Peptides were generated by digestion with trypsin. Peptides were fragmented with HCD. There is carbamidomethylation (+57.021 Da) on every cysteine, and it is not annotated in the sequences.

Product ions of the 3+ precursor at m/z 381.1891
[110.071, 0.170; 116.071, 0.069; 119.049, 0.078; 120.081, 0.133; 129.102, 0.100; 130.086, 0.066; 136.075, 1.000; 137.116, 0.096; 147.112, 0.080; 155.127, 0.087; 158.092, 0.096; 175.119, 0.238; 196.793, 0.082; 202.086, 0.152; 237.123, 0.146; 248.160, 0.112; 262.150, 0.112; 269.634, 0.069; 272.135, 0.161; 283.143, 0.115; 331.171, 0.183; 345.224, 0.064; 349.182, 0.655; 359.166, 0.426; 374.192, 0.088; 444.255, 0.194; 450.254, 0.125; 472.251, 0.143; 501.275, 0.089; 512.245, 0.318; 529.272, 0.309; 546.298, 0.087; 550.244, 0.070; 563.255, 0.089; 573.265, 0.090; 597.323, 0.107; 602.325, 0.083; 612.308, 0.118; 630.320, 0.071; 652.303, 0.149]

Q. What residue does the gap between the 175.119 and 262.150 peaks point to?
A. The separation is 87.031, consistent with serine (S) at residue mass 87.032.

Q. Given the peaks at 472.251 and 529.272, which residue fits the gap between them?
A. The peaks are 57.021 apart, matching glycine (G) with residue mass 57.021.

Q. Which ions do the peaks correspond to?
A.
- y1, 175.119
- y2, 262.150
- y3, 349.182
- y4, 512.245
- b2, 272.135
- b3, 359.166
- b4, 472.251
- b5, 529.272
- b6, 630.320
- y1-NH3, 158.092
- y6-H2O, 652.303
- b6-H2O, 612.308
- a3, 331.171
- a4, 444.255
- a5, 501.275
- a6, 602.325
- imm. Y, 136.075

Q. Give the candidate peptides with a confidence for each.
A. RDSLGTYSSR - 99%

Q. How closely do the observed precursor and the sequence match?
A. Computed m/z 381.1914, giving -6.0 ppm error.

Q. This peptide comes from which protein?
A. 182 kDa tankyrase-1-binding protein (TNKS1BP1, Q9C0C2), residues 870 to 879.

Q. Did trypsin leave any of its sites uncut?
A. 1: after R1.